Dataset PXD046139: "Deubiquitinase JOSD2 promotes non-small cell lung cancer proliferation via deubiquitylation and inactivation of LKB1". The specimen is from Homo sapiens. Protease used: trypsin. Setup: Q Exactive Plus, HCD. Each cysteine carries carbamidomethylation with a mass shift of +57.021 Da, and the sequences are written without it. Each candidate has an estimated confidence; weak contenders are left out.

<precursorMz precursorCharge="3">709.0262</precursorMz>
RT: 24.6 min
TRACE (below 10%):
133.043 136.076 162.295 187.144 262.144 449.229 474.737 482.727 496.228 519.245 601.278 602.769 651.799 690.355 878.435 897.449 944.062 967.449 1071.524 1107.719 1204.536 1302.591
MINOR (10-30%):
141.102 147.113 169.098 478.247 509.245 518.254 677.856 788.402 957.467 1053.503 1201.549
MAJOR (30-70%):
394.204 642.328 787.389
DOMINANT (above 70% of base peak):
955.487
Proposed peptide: (+26)-VKDMAAPGTSSVPAPTAGNAEK
P(correct): 35%
Peak labels:
141.102  AP-CO internal
147.113  y1
169.098  AP internal
394.204  y8²⁺
449.229  b9²⁺
478.247  y10²⁺
518.254  y5
642.328  b6
787.389  y8
897.449  b9
955.487  y10
967.449  b10-NH3
1053.503  b11-H2O
1071.524  b11